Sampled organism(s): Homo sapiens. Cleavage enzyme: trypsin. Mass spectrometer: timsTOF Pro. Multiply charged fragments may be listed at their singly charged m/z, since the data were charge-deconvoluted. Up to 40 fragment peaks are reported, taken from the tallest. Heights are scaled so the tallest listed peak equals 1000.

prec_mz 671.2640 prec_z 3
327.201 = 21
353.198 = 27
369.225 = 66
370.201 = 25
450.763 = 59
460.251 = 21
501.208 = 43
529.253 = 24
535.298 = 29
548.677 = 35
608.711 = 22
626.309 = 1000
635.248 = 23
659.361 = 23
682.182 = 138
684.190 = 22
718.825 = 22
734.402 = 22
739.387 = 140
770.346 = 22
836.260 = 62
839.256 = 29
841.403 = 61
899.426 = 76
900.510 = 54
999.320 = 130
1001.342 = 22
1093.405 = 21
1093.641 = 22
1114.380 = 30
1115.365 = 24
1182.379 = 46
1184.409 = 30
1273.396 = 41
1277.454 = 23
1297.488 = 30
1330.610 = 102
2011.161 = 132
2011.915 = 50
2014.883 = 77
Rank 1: C(+119.00)ENTDPGYNC(+57.02)LPC(+57.02)PPR
How sure: 0.85
PTMs: cysteinylation on C1, carbamidomethylation on C10 and carbamidomethylation on C13; Theoretical neutral mass: 2010.7692 Da; Error: +0.5 ppm; Organism: Homo sapiens; Precursor neutral mass: 2010.770 Da
Explained peaks: 369.225 [y3+]; 529.253 [y4+]; 626.309 [y5+]; 739.387 [y6+]; 370.201 [y6++]; 899.426 [y7+]; 1330.610 [y11+]; 682.182 [b5+]; 836.260 [b7+]; 999.320 [b8+]; 1273.396 [b10+]